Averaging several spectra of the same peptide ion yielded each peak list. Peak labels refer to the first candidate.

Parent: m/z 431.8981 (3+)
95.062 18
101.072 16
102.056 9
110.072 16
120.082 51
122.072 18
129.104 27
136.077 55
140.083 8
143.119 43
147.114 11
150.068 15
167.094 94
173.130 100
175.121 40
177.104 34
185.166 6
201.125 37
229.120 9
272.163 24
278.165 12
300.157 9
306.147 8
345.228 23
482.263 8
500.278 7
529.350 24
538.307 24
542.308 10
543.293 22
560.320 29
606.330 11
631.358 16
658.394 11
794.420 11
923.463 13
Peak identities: 175.121 y1 +R; 345.228 y3 +GI; 560.320 y5 +QS; 631.358 y6 +A; 794.420 y7 +Y; 923.463 y8 +E; 201.125 b2 +SL; 272.163 b3 +A; 500.278 b5 +VE; 542.308 y5-H2O; 543.293 y5-NH3; 482.263 b5-H2O; 173.130 a2; 229.120 internal VE; 300.157 internal AVE; 101.072 immonium Q; 102.056 immonium E; 136.077 immonium Y
Proposed peptides:
1) SLAVEYAQSGIR, probability 99%
PTMs: none
Explained intensity: 51%
Protein match: Oxidoreductase UcpA (ucpA, P37440)
Position in protein: 168-179
Species: Escherichia coli
Order taken from the database: S1-L2, Q8-S9, G10-I11

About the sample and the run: The sample derives from Escherichia coli. For these spectra the fragmentation method was HCD.